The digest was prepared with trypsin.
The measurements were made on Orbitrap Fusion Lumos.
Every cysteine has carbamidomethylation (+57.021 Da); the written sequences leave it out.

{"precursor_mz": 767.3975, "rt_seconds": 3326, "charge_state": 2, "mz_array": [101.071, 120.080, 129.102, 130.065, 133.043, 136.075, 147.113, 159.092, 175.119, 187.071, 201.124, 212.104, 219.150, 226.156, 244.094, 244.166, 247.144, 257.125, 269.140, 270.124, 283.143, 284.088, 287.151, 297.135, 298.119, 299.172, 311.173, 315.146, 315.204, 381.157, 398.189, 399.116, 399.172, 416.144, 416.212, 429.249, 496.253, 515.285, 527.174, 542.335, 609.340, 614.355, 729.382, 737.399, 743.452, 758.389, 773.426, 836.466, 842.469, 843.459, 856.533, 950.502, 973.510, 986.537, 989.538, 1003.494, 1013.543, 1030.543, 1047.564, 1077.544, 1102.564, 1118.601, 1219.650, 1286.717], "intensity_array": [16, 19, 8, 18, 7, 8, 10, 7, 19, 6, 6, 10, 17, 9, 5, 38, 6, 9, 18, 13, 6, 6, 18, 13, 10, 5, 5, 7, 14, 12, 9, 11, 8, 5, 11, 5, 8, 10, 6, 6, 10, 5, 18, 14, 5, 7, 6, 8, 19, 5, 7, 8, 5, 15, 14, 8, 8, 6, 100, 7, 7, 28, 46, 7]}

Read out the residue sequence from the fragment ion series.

The 2+ precursor ion, m/z 767.3975, has neutral mass 1532.780 Da.

y series read C-terminus first; origin at water plus a proton (19.018):
y1 175.119: +156.101 = R
y 496.253: +321.134 = residues left unassigned
y 609.340: +113.087 = L/I
y 737.399: +128.059 = Q
y 836.466: +99.067 = V
y 950.502: +114.036 = N
y 1047.564: +97.062 = P
y 1118.601: +71.037 = A
y 1219.650: +101.049 = T
The gap from the last y ion to the whole peptide (MH+) is 314.14, which corresponds to tentatively Q + W, order unknown

Combined: <gap 314.14>TAPNVQL<gap 321.134>R. These steps give only the mass of each gap. Leu and Ile weigh the same, so both are written L.

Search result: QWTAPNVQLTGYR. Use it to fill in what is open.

- QW: calculated 314.138, observed 314.14
- TGY: calculated 321.132, observed 321.134
Total: 1532.774 Da calculated, 1532.780 Da from the precursor.

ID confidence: 0.99
Ion assignments: y1 (175.12), y4 (496.25), y5 (609.34), y6 (737.40), y7 (836.47), y8 (950.50), y9 (1047.56), y10 (1118.60), y11 (1219.65), b2 (315.15), y9-NH3 (1030.54), y9-H2O(2+) (515.29), b2-H2O (297.14), b2-NH3 (298.12), b3-H2O (398.19), b3-NH3 (399.17), a1 (101.07), a2 (287.15), p-H2O(2+) (758.39), int PN (212.10), int APN (283.14), int PNV (311.17), immonium Y (136.08), immonium W (159.09)